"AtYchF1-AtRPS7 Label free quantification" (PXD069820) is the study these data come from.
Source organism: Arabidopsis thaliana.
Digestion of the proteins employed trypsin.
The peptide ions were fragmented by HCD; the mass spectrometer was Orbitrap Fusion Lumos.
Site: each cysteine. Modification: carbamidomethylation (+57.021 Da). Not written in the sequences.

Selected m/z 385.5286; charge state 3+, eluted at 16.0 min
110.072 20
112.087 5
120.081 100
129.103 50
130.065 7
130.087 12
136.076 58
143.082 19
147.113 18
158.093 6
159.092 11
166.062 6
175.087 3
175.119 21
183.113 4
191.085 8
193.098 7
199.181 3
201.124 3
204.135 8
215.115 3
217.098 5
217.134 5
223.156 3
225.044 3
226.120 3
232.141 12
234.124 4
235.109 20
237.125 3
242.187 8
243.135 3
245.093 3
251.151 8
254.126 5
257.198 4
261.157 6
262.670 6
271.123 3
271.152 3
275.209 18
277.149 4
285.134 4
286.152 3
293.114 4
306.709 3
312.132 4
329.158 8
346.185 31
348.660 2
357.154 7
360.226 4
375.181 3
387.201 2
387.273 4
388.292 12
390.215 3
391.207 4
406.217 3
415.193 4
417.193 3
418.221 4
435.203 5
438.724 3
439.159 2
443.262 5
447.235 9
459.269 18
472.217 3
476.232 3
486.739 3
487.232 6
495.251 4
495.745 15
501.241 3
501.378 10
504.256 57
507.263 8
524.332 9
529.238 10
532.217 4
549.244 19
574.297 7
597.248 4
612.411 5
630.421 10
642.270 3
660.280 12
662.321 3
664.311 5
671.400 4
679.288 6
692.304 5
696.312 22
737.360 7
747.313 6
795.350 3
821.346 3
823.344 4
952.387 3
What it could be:
- FNRYDLNGR (99%)
Formula: C50H75N17O15
Calculated monoisotopic mass: 1153.5629 Da
Precursor error: +1.0 ppm
Bonds covered: 8 of 8
Observed mass: 1153.564 Da
Order taken from the database: none
Explained peaks: 175.12 y_1 +R; 232.14 y_2 +G; 346.19 y_3 +N; 459.27 y_4 +L; 574.30 y_5 +D; 737.36 y_6 +Y; 447.24 y_7^2 +R; 504.26 y_8^2 +N; 418.22 b_3 +FNR; 696.31 b_5 +YD; 348.66 b_5^2; 158.09 y_1-17; 215.12 y_2-17; 329.16 y_3-17; 438.72 y_7-17^2; 495.25 y_8-18^2; 495.75 y_8-17^2; 245.09 b_2-17; 679.29 b_5-17; 234.12 a_2; 271.15 int NR; 435.20 int RYD; 549.24 int NRYD; 112.09 imm. R-17; 120.08 imm. F; 136.08 imm. Y
Probable second peptide in the scan: SMREEGGYEIIKK (4+), giving 147.11 y_1; 275.21 y_2; 375.18 b_3; 388.29 y_3; 501.38 y_4; 630.42 y_5; 747.31 b_7